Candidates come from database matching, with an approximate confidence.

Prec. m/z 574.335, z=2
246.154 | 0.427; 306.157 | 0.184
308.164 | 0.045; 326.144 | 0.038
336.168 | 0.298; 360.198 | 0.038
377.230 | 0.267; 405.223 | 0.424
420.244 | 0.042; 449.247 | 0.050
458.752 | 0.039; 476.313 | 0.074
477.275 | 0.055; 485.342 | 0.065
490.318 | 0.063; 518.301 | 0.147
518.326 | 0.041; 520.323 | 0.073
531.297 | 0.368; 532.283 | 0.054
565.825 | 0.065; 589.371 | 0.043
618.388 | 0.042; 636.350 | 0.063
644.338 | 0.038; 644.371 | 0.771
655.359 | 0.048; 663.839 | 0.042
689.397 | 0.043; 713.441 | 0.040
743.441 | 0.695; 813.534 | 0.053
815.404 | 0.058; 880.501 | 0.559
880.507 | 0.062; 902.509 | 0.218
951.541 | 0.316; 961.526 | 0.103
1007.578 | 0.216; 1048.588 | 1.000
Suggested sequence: VPAHVLGLDAR, probability 0.99
PTMs: none
Calculated mass: 1146.6509 Da
Explained intensity: 73%
Bond coverage: 7 of 10
Protein: PDZ domain family protein (CCNA_00150, A0A0H3C2W3)
Location: 89-99
Species: Caulobacter vibrioides
Residues the ladder does not order: G7-D9, A10-R11
What each peak is: 246.154 is y2+ | 306.157 is internal-PAH | 377.230 is a4+ | 405.223 is b4+ | 531.297 is y5+ | 565.825 is precursor-NH3++ | 644.371 is y6+ | 743.441 is y7+ | 880.501 is y8+ | 902.509 is b9+ | 951.541 is y9+ | 1048.588 is y10+

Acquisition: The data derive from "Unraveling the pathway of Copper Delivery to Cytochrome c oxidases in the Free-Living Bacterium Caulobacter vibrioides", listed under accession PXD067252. Sample origin: Caulobacter vibrioides NA1000. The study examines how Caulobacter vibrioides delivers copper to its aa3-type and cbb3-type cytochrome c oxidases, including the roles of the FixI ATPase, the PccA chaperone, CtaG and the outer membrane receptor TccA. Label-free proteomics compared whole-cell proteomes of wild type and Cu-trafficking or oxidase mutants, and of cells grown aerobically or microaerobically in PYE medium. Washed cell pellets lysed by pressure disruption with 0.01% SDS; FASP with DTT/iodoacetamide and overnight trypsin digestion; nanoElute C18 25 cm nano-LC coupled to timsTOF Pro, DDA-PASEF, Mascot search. Sample details: strain: NA1000; material: whole cells. Digestion protease: trypsin. Acquired on timsTOF Pro.